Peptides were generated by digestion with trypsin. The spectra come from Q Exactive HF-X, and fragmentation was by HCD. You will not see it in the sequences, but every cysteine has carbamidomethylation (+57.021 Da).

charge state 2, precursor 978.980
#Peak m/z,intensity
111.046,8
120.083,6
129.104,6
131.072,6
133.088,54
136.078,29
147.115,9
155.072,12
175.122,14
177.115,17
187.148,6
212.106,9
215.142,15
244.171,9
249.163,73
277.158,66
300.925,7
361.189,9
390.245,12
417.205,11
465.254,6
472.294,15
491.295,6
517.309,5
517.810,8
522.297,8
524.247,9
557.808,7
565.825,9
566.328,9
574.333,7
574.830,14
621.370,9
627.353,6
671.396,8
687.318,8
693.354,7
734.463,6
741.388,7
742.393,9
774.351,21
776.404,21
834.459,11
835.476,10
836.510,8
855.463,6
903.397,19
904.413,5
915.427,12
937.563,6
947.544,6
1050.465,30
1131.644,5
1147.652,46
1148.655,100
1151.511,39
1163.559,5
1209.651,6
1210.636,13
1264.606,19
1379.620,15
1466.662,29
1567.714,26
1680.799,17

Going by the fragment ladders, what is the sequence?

Precursor neutral mass is 1955.945 Da (m/z 978.980, charge state 2+).

y ladder, read from the C-terminal end, beginning with water plus a proton (19.018):
y1 175.122: +156.104 = R
y? 361.189: +186.067 = possibly W, or A + D, or E + G
y? 687.318: +326.129 = perhaps Y + Y
y? 774.351: +87.033 = S
y? 903.397: +129.046 = E
y? 1050.465: +147.068 = F
y? 1151.511: +101.046 = T
y? 1264.606: +113.095 = L/I
y? 1379.620: +115.014 = D
y? 1466.662: +87.042 = S
y? 1567.714: +101.052 = T
y? 1680.799: +113.085 = L/I
What is left from the last y ion to MH+: 276.15 = possibly L/I + Y

b series, read from the N-terminus, starting from a proton (1.007):
b2 277.158: +276.151 = possibly L/I + Y
b3 390.245: +113.087 = L/I
b4 491.295: +101.050 = T
b6 693.354: +202.059 = possibly A + M, or D + S

Reading, N- to C-terminus: [276.151]LTSDLTFES[326.129][186.067]R (unresolved stretches are given as masses). L is written for L/I.

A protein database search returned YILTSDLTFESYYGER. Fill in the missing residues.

YI accounts for the 276.151 gap (calc. 276.147).
YY accounts for the 326.129 gap (calc. 326.127).
GE accounts for the 186.067 gap (calc. 186.064).
Its calculated mass is 1955.915 Da, and the precursor gives 1955.945.

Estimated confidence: 0.99
Peaks accounted for:
m/z 249.163: a2
m/z 277.158: b2
m/z 1151.511: y9
m/z 1050.465: y8
m/z 1466.662: y12
m/z 136.078: imm Y
m/z 1567.714: y13
m/z 774.351: y6
m/z 903.397: y7
m/z 1264.606: y10
m/z 1680.799: y14
m/z 1379.620: y11
m/z 215.142: int. LT
m/z 175.122: y1
m/z 390.245: b3
m/z 417.205: int. LTSD
m/z 361.189: y3
m/z 687.318: y5
m/z 693.354: b6
m/z 120.083: imm F
m/z 187.148: int. LT-CO
m/z 491.295: b4